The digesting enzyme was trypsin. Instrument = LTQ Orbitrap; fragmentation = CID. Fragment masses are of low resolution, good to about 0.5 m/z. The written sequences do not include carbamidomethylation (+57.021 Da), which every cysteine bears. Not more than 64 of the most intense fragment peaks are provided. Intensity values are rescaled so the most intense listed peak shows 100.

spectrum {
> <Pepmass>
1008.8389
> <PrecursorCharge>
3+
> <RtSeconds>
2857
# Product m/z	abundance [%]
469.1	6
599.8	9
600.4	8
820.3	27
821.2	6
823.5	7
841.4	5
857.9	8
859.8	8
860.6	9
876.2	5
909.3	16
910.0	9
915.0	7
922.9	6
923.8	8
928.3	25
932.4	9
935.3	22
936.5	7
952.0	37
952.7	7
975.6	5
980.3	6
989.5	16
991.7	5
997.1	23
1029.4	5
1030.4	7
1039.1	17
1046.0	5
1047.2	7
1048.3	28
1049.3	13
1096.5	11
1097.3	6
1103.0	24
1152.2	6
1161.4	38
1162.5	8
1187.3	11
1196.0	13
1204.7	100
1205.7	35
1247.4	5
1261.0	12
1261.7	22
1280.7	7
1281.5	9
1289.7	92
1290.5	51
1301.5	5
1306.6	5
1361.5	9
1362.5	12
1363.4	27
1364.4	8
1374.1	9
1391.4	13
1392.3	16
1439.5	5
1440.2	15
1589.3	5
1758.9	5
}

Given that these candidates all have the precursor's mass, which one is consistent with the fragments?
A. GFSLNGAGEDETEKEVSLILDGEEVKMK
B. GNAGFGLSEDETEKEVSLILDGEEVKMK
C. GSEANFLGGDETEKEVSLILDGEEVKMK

Result: B, GNAGFGLSEDETEKEVSLILDGEEVKMK. Looking at matched b and y ions, we get 18 for A, 22 for B and 18 for C.

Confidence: high
Assigned peaks:
820.3,y7
821.2,y7 M+1
859.8,y15^2
876.2,b17^2
909.3,y24^3
915.0,y16-H2O^2
928.3,y25^3
932.4,b18^2
935.3,y8
952.0,y26^3
989.5,b19^2
1039.1,y18^2
1048.3,y9
1049.3,y9 M+1
1096.5,y19^2
1103.0,b21^2
1152.2,y20-H2O^2
1161.4,y10
1162.5,y10 M+1
1187.3,b23-H2O^2 or b23-NH3^2
1204.7,y21^2
1261.0,y22^2 or b24^2
1280.7,y23-H2O^2
1289.7,y23^2
1361.5,y12
1363.4,y24^2
1374.1,b26^2
1391.4,y25^2
1440.2,b27^2